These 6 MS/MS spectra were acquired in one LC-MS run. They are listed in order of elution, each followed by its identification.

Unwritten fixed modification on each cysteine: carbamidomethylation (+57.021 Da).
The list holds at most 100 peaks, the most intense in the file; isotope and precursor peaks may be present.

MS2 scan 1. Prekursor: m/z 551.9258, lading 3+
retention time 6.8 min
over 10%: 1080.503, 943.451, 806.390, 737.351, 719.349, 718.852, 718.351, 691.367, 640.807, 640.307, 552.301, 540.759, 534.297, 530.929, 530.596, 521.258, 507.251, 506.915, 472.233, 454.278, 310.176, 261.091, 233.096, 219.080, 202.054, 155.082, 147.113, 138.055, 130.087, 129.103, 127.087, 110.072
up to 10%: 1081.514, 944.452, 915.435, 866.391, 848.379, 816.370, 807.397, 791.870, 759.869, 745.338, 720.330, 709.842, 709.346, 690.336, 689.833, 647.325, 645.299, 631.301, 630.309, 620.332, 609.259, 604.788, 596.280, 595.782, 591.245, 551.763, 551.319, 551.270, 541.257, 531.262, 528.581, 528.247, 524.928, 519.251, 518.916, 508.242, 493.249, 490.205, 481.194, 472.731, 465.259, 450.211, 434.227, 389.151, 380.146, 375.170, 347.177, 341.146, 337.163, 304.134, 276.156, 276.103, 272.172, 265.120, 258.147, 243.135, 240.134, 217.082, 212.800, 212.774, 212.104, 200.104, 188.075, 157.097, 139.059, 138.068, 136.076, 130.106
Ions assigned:
y1+ +K: 147.113
y2+ +E: 276.156
y4+ +GT: 434.227
y5+ +S: 521.258
y6+ +V: 620.332
y7+ +A: 691.367
y8+ +D: 806.390
y9+ +H: 943.451
y9++: 472.233
y10+ +H: 1080.503
y10++: 540.759
y11++ +Q: 604.788
y12++ +A: 640.307
y13++ +V: 689.833
y14++ +G: 718.351
y15++ +M[+15.9949]: 791.870
y15+++: 528.247
b2+ +AM[+15.9949]: 219.080
b3+ +G: 276.103
b4+ +V: 375.170
b8+: 848.379
y1-H2O+: 129.103
y1-NH3+: 130.087
y2-H2O+: 258.147
y11-H2O++: 595.782
y11-NH3++: 596.280
y12-H2O++: 631.301
y14-H2O++: 709.346
y15-CH4SO++: 759.869
b2-CH4SO+: 155.082
b3-CH4SO+: 212.104
b7-CH4SO+: 647.325
b15-H2O++: 745.338
a4+: 347.177
parent-CH4SO+++: 530.596
internal GV: 157.097
internal AQ: 200.104
internal M[+15.9949]GV: 304.134
internal AQH: 337.163
immonium H: 110.072
y1-H2O+ isotope: 130.106
y9++ isotope: 472.731
y15+++ isotope: 528.581
parent-CH4SO+++ isotope: 530.929
parent-CH4SO+++ 2nd isotope: 531.262
y10++ isotope: 541.257
y12++ isotope: 640.807
y13++ isotope: 690.336
y14-H2O++ isotope: 709.842
y14++ isotope: 718.852
y14++ 2nd isotope: 719.349
y8+ isotope: 807.397
y9+ isotope: 944.452
y10+ isotope: 1081.514
Peptide candidates:
- AM[+15.9949]GVAQHHDAVSGTEK, probability 99%
Modified residues: oxidation on M2 | Backbone bonds with an ion: 14 of 15 | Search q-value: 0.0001 | Observed mass: 1652.756 Da

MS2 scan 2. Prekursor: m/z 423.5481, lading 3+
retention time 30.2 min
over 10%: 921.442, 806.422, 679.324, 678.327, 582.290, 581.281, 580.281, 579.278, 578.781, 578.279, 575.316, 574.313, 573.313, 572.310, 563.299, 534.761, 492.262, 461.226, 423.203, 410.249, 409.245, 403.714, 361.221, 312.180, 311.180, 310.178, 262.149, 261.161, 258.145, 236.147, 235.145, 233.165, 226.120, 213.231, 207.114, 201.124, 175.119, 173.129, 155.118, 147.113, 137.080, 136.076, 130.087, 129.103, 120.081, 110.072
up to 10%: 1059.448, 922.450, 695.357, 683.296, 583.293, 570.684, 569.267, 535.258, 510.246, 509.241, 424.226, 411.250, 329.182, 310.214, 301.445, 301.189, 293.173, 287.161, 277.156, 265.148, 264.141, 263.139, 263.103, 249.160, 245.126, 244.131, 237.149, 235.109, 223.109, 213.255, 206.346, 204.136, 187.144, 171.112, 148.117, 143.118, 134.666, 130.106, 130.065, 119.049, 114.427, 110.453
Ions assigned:
y1+ +R: 175.119
y2+ +S: 262.149
y3+ +V: 361.221
y4+ +M: 492.262
y5+ +A: 563.299
y6+ +D: 678.327
y7+ +K: 806.422
y7++: 403.714
y8+ +D: 921.442
y8++: 461.226
y9++ +F: 534.761
y10++ +S: 578.279
b2+ +LS: 201.124
y2-NH3+: 245.126
y10-H2O++: 569.267
a2+: 173.129
immonium F: 120.081
y9++ isotope: 535.258
y10++ isotope: 578.781
y10++ 2nd isotope: 579.278
y6+ isotope: 679.324
y8+ isotope: 922.450
Peptide candidates:
- LSFDKDAMVSR, probability 99%
Modified residues: none | Backbone bonds with an ion: 10 of 10 | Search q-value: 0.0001 | Observed mass: 1267.622 Da

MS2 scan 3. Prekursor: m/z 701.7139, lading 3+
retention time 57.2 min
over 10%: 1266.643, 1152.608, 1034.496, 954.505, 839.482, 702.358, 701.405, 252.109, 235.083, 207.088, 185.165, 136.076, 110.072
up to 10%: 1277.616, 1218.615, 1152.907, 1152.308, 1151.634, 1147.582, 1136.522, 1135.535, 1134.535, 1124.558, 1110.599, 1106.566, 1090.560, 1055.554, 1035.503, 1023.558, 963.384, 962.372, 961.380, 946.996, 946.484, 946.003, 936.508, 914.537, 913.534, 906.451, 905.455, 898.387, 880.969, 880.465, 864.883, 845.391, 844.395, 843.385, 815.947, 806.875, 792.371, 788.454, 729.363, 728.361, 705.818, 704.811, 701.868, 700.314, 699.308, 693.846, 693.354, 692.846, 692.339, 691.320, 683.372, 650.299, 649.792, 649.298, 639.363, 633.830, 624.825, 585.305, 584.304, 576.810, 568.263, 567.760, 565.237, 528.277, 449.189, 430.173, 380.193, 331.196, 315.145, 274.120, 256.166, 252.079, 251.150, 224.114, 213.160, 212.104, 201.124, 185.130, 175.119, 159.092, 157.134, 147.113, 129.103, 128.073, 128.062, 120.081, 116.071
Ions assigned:
y1+ +K: 147.113
y9+: 913.534
y16++: 815.947
y17++ +E: 880.465
y18++ +M: 946.003
b2+ +LV: 213.160
y1-H2O+: 129.103
a2+: 185.165
immonium H: 110.072
y17++ isotope: 880.969
y9+ isotope: 914.537
Peptide candidates:
- LVMEAASHHLTPVTLELGGK, probability 90%
Modified residues: none | Backbone bonds with an ion: 5 of 19 | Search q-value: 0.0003 | Observed mass: 2102.120 Da

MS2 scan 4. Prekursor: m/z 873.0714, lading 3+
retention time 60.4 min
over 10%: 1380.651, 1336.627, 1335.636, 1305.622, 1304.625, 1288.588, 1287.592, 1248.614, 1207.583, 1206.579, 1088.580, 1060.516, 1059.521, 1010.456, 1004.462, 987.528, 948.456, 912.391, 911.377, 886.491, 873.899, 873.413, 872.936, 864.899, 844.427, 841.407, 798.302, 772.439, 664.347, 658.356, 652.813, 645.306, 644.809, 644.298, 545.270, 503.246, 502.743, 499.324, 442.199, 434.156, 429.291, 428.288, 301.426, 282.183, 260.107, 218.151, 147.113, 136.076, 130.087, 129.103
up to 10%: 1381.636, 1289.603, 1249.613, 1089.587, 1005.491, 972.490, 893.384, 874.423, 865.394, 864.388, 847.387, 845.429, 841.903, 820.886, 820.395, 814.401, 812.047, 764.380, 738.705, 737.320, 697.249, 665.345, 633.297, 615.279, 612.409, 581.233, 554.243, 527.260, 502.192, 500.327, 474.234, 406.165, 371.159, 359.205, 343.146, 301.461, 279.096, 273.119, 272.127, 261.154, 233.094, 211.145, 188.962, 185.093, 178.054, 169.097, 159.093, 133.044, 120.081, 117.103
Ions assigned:
y1+ +K: 147.113
y2+ +A: 218.151
y4+ +PL: 428.288
y5+ +A: 499.324
y6+ +L: 612.409
y7+ +C: 772.439
y8+ +N: 886.491
y9+ +T: 987.528
y10+ +T: 1088.580
y11+ +C: 1248.614
y12+ +S: 1335.636
b2+ +YD: 279.096
b6+: 697.249
b7+ +T: 798.302
b8+ +I: 911.377
b9+ +V: 1010.456
y1-H2O+: 129.103
y1-NH3+: 130.087
b8-CH4SO+: 847.387
b8-H2O+: 893.384
internal PSS: 272.127
internal SNA: 273.119
internal LAP: 282.183
internal PSSM[+15.9949]TI: 633.297
immonium C(cam): 133.044
immonium Y: 136.076
y4+ isotope: 429.291
y5+ isotope: 500.327
y10+ isotope: 1089.587
y11+ isotope: 1249.613
Peptide candidates:
- YDPSSM[+15.9949]TIVSNASCTTNCLAPLAK, probability 99%
Modified residues: oxidation on M6 | Backbone bonds with an ion: 16 of 23 | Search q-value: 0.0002 | Observed mass: 2616.192 Da

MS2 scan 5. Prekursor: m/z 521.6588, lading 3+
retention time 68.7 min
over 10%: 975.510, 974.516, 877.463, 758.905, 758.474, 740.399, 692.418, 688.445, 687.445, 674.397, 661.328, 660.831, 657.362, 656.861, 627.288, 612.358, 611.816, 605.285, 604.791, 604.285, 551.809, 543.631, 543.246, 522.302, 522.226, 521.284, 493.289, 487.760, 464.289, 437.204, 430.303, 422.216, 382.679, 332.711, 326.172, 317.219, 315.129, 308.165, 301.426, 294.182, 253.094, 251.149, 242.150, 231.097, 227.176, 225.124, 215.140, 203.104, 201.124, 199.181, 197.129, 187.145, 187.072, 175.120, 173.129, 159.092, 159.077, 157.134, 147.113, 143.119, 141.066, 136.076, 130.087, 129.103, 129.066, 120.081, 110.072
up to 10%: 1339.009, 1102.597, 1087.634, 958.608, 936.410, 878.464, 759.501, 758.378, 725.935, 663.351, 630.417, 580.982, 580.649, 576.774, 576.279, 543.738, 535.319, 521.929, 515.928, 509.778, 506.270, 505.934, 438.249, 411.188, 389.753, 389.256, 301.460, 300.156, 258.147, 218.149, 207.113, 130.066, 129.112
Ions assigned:
y1+ +K: 147.113
y3+ +GL: 317.219
y4+ +I: 430.303
y6+ +SI: 630.417
y7+ +G: 687.445
y8+ +A: 758.474
y10+ +SL: 958.608
y12++ +HQ: 612.358
b2+ +LL: 227.176
b6+: 692.418
y1-H2O+: 129.103
y1-NH3+: 130.087
y11-NH3++: 535.319
b5-H2O++: 294.182
b6-H2O+: 674.397
a2+: 199.181
internal LAG: 242.150
internal GSI: 258.147
immonium H: 110.072
y7+ isotope: 688.445
Peptide candidates:
- LLIHQSLAGSIIGLK, probability 99%
Modified residues: none | Backbone bonds with an ion: 10 of 14 | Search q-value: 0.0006 | Observed mass: 1561.955 Da

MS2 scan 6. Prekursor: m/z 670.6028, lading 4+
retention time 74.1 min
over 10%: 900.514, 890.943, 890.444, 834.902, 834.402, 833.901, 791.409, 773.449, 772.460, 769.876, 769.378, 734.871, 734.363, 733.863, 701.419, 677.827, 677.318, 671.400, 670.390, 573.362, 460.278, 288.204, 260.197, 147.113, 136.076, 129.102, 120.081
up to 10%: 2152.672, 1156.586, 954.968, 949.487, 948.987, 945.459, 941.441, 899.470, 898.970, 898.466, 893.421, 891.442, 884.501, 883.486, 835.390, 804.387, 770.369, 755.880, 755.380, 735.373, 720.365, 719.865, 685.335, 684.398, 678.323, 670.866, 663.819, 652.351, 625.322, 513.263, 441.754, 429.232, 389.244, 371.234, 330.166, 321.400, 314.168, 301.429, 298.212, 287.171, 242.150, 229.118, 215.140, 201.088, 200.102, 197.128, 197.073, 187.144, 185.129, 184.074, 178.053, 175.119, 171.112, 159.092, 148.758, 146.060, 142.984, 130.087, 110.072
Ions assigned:
y1+ +K: 147.113
y2+ +L: 260.197
y3+ +E: 389.244
y4+ +A: 460.278
y5+ +I: 573.362
y6+ +Q: 701.419
y7+ +A: 772.460
y8+ +Q: 900.514
b3+ +KLE: 371.234
b12++: 677.318
b13++ +I: 733.863
b14++ +A: 769.378
b14+++: 513.263
b15++ +E: 833.901
b16++ +L: 890.444
y1-H2O+: 129.102
y1-NH3+: 130.087
y6-NH3+: 684.398
y8-NH3+: 883.486
y8-H2O++: 441.754
b17-H2O++: 945.459
internal IA: 185.129
internal QA: 200.102
internal AE: 201.088
internal QI: 242.150
immonium H: 110.072
b13++ isotope: 734.363
b13++ 2nd isotope: 734.871
b13++ 3rd isotope: 735.373
b14++ isotope: 769.876
b15++ isotope: 834.402
b15++ 2nd isotope: 834.902
b16++ isotope: 890.943
b16++ 2nd isotope: 891.442
Peptide candidates:
- KLEGDSTELHDQIAELQAQIAELK, probability 99%
Modified residues: none | Backbone bonds with an ion: 13 of 23 | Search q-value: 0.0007 | Observed mass: 2678.382 Da

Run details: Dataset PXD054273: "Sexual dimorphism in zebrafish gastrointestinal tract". The sample was taken from Danio rerio. Recorded for this sample: material: gastrointestinal tract. Digestion: trypsin. The spectra come from Q Exactive HF, and fragmentation was by HCD.